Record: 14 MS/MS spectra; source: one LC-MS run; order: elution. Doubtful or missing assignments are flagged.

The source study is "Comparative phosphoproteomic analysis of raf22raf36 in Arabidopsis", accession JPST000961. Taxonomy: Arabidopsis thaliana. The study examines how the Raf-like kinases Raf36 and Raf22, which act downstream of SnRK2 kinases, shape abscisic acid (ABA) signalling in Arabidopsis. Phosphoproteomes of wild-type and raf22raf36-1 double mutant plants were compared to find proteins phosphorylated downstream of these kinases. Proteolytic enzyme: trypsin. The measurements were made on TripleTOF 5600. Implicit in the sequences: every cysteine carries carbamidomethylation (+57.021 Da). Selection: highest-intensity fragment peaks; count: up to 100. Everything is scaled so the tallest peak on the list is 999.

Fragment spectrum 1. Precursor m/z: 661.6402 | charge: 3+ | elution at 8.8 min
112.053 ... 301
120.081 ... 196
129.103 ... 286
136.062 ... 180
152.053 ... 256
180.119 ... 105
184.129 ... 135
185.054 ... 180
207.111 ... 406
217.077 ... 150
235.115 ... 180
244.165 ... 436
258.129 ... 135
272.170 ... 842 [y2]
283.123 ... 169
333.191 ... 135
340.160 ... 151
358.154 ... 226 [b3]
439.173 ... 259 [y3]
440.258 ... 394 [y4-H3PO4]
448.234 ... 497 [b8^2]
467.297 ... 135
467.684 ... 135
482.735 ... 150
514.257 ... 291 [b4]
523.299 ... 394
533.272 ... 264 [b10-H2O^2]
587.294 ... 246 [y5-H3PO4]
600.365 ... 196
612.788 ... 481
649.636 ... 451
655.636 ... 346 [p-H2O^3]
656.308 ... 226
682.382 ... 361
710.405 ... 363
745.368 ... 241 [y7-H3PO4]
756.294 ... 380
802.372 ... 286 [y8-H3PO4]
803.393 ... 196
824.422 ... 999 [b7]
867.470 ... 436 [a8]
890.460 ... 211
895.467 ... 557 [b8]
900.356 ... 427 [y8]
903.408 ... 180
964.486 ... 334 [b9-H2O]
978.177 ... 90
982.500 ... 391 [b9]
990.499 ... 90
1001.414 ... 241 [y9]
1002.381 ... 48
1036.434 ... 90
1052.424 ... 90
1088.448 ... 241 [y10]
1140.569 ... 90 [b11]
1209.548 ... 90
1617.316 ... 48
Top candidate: DELRPVNASTGSAM[Oxidation]VS[Phospho]PR (99%)
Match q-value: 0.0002
Order not fixed by the main ion series: D1-L3, P5-N7, S12-V15, P17-R18

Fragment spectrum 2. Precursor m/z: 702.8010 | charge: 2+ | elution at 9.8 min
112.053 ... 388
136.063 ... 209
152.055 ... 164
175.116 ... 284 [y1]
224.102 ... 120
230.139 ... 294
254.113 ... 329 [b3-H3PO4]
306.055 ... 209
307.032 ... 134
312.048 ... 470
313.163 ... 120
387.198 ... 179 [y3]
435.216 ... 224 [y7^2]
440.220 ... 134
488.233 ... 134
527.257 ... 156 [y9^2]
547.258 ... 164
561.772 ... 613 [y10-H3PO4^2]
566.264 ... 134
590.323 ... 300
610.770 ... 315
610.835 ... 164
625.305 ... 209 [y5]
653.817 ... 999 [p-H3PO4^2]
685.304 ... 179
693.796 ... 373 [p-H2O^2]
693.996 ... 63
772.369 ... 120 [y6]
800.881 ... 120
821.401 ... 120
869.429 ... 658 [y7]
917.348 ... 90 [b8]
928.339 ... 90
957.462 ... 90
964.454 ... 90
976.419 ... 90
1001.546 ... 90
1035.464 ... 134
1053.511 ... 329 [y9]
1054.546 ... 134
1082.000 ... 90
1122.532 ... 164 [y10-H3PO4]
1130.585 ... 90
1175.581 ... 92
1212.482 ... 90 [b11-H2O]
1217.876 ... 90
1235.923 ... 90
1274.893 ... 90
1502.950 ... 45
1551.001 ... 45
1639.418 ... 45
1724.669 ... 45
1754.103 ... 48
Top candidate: SPS[Phospho]PSPFHTPDR (95%)
Order not fixed by the main ion series: S1-S3, P4-S5, P10-D11

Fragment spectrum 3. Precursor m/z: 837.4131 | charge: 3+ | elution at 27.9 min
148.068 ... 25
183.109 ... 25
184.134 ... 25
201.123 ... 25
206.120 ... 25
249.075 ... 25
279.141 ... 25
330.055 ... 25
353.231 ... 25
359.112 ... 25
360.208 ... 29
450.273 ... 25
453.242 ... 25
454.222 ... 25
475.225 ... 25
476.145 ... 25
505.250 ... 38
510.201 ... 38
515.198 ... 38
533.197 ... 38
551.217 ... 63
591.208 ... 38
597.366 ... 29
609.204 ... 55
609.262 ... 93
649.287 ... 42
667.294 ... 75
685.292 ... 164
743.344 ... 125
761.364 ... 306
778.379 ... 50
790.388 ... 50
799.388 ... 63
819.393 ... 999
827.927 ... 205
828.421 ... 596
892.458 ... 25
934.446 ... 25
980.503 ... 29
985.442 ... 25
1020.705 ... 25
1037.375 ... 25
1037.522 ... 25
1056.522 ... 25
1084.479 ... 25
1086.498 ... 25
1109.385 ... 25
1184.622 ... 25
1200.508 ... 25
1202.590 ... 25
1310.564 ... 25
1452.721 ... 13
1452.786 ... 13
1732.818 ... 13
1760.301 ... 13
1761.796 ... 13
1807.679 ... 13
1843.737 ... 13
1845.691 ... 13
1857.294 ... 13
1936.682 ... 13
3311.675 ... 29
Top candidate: unassigned

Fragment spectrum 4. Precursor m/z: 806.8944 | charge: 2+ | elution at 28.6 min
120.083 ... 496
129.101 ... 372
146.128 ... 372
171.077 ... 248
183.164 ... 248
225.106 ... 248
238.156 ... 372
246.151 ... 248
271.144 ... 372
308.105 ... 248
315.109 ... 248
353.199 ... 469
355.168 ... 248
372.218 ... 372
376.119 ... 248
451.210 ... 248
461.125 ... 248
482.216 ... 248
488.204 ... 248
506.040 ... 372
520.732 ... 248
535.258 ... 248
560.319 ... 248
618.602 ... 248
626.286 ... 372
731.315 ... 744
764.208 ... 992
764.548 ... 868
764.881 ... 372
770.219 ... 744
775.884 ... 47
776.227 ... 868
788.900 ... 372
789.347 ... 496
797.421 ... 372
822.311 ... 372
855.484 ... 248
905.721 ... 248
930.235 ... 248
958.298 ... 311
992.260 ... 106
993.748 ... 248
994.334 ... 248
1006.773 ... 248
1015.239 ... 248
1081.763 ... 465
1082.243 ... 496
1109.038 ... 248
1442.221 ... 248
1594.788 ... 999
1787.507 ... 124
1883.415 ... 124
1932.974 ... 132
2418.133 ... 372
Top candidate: no reliable match

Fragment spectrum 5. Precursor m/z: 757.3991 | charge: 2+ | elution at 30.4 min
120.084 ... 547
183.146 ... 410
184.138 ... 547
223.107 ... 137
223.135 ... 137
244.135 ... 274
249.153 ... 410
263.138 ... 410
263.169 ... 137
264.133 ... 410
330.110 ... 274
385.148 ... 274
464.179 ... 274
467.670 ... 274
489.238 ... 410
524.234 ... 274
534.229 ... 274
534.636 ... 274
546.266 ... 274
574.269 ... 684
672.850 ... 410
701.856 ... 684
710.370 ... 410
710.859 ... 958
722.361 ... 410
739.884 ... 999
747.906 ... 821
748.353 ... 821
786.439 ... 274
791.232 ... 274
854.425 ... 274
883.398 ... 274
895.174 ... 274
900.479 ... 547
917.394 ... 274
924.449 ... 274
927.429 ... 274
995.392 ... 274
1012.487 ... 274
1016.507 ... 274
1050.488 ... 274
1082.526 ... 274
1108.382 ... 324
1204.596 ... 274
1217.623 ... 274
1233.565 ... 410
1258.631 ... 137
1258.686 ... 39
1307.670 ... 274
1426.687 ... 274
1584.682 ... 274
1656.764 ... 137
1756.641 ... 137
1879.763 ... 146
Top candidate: not identified

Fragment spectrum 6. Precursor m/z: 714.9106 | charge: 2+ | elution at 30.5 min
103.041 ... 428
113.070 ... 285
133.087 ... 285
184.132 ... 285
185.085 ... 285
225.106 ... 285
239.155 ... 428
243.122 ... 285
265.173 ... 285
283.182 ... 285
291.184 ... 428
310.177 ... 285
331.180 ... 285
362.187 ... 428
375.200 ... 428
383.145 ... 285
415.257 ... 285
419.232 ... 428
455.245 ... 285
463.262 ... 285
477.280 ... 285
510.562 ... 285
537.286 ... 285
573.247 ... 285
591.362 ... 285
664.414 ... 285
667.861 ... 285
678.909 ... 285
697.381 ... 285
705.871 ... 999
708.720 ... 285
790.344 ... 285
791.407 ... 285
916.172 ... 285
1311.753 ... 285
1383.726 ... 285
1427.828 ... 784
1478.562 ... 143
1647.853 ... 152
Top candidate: no reliable match

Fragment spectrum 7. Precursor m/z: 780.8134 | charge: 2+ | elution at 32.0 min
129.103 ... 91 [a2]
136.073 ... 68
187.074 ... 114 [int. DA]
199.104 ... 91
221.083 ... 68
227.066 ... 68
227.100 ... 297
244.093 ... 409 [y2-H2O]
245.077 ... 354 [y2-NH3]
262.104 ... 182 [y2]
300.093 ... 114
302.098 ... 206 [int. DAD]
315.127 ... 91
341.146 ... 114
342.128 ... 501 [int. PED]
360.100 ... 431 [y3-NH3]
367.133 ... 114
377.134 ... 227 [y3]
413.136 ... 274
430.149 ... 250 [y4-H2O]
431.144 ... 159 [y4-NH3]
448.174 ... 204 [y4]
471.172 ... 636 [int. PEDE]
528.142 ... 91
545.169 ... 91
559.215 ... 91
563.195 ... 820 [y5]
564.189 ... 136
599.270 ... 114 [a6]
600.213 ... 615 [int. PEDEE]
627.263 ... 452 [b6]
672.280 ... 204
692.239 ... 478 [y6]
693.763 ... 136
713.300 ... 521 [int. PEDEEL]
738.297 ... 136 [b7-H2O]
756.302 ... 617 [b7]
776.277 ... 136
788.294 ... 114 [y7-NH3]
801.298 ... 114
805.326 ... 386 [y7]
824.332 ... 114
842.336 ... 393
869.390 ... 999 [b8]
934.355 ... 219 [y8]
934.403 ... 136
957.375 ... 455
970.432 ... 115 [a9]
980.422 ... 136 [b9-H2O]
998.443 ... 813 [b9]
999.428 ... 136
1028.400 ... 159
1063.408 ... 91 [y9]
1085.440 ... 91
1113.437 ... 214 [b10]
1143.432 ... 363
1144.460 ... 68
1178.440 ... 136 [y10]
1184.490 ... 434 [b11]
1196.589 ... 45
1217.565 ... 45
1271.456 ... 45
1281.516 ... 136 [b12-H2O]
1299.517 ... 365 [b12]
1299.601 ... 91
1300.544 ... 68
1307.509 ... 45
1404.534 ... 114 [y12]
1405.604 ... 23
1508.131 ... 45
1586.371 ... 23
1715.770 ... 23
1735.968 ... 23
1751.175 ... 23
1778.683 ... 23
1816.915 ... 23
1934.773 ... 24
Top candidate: GVPEDEELEDADQD (99%)
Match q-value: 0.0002
Order not fixed by the main ion series: G1-V2, P3-E4, Q13-D14

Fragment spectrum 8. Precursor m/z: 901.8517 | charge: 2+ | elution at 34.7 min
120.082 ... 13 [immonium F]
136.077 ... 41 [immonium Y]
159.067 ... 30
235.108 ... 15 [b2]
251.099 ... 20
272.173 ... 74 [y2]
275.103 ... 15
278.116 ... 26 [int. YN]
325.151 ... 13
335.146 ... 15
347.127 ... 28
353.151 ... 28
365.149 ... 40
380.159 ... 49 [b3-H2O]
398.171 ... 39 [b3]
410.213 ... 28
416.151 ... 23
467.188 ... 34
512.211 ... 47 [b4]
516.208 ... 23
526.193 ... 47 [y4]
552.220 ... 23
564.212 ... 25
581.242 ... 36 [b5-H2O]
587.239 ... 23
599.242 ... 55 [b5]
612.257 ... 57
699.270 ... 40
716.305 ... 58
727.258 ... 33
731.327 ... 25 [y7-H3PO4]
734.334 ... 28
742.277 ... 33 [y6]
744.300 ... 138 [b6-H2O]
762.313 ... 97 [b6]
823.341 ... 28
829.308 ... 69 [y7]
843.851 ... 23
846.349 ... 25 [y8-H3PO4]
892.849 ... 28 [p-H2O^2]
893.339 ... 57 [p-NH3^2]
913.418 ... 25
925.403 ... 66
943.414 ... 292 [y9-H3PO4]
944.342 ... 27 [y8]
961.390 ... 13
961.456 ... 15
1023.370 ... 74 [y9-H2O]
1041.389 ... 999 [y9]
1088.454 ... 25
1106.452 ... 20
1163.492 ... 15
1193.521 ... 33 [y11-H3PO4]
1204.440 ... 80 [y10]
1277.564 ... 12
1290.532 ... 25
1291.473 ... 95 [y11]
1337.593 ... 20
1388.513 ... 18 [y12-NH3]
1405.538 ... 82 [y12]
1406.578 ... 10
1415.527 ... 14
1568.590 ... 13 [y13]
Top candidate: FSYNSYPDSTDSS[Phospho]PR (80%); else FSYNSYPDSTDS[Phospho]SPR (15%)

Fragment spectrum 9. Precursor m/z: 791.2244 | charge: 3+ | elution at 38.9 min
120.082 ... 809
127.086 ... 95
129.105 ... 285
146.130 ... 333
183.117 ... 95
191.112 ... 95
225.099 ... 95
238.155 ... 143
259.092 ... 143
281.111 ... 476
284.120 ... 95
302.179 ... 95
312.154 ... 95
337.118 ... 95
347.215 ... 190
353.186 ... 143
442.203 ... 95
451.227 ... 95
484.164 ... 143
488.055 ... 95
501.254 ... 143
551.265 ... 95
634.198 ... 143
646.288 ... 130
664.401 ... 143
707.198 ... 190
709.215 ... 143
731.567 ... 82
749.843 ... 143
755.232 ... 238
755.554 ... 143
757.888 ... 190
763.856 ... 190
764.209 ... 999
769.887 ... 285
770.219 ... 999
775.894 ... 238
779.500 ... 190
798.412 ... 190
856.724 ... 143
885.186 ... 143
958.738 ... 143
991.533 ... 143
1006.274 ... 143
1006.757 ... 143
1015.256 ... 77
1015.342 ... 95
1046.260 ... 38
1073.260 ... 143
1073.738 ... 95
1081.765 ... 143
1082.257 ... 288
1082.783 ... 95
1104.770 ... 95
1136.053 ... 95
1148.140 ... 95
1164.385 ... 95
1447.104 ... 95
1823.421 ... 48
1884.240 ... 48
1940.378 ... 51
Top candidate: unidentified

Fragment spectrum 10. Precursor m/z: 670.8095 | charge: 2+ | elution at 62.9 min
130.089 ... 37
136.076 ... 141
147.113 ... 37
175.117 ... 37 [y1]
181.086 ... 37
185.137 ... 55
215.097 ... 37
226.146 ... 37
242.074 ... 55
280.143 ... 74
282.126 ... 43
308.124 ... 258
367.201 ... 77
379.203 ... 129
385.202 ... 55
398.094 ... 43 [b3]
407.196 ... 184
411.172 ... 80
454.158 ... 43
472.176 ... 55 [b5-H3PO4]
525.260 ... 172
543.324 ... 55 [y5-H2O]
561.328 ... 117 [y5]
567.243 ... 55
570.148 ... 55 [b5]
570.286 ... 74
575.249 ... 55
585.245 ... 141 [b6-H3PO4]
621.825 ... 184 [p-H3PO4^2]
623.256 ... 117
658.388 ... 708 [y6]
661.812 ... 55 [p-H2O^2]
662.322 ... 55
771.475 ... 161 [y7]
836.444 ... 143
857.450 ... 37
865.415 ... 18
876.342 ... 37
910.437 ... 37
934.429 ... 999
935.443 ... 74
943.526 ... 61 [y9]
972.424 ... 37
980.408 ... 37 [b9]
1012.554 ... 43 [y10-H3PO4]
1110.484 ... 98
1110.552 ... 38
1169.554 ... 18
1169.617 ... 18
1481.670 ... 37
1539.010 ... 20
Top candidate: TES[Phospho]GDLPSLSVR (55%); else T[Phospho]ESGDLPSLSVR (45%)

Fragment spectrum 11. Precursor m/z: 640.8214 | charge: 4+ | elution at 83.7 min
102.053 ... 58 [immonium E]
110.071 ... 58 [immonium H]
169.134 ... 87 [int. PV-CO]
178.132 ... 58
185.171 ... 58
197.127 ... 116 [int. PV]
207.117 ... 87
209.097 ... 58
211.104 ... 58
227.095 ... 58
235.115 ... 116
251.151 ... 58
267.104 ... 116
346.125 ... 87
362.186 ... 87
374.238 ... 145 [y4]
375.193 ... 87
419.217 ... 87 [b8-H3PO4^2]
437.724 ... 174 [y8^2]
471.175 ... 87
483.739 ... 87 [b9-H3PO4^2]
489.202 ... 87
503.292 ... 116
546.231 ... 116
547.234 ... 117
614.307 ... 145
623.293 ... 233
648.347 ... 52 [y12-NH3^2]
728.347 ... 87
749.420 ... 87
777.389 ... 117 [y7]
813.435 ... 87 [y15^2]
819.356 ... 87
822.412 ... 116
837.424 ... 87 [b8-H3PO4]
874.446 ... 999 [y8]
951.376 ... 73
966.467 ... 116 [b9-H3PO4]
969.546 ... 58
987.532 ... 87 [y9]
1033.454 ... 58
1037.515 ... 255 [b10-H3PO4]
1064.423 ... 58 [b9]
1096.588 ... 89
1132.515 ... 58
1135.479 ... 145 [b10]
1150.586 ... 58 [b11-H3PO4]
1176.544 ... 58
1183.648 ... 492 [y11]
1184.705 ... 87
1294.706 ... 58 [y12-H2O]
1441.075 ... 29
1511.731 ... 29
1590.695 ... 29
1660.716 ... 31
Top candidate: LSGYHT[Phospho]PVEAIEPVIPHHELGGK (65%); else LS[Phospho]GYHTPVEAIEPVIPHHELGGK (20%)

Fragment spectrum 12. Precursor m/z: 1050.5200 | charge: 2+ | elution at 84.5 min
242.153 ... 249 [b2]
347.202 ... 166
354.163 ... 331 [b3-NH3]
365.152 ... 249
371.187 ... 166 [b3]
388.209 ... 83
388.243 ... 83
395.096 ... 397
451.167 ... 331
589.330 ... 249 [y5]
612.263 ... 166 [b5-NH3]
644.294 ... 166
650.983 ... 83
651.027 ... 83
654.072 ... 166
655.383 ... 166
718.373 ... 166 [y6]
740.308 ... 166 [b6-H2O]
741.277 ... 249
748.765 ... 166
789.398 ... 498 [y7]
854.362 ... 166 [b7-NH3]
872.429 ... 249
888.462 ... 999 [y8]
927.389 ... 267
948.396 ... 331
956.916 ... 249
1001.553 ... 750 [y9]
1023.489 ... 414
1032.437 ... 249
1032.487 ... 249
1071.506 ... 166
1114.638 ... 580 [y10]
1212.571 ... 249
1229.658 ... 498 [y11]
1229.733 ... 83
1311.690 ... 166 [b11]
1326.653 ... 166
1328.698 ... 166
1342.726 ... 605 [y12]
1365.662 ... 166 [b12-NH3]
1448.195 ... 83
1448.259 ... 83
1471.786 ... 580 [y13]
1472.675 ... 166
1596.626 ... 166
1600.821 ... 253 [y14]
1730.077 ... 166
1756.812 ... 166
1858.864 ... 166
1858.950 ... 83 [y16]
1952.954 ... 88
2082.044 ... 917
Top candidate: QLEEEEIDIIVAEIEAEK (90%)
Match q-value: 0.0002
Order not fixed by the main ion series: Q1-L2, I14-K18

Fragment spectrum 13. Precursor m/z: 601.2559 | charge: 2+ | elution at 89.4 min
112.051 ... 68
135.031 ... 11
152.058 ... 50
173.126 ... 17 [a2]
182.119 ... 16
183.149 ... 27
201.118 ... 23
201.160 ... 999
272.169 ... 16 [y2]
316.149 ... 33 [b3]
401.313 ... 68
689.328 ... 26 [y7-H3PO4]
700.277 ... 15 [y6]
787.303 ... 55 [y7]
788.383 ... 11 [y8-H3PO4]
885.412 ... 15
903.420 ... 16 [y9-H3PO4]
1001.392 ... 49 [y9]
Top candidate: SIDVSSSSS[Phospho]PR (50%); else SIDVSS[Phospho]SSSPR (15%); else SIDVSSS[Phospho]SSPR (15%); else SIDVSSSS[Phospho]SPR (10%)

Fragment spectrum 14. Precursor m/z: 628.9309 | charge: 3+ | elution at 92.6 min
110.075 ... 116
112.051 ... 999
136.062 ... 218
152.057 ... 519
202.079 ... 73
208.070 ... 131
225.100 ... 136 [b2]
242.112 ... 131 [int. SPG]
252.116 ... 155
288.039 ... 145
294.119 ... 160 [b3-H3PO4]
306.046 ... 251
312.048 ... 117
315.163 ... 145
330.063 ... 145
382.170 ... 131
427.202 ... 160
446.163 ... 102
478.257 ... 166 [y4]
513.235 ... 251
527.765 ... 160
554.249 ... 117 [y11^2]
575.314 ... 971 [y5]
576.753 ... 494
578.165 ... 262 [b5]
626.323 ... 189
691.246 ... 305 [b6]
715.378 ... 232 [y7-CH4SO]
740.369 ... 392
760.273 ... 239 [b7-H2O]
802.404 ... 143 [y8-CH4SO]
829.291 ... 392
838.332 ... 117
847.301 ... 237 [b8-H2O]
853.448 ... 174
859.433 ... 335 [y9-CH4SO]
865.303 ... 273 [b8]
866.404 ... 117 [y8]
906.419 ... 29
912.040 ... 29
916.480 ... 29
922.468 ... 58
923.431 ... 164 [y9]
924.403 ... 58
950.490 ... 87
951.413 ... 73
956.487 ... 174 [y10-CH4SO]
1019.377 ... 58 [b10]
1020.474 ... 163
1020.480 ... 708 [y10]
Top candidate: SHS[Phospho]GELSSPGSGM[Oxidation]PTTTR (95%)
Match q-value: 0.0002
Order not fixed by the main ion series: S1-H2, S3-E5, S11-M13, T15-R18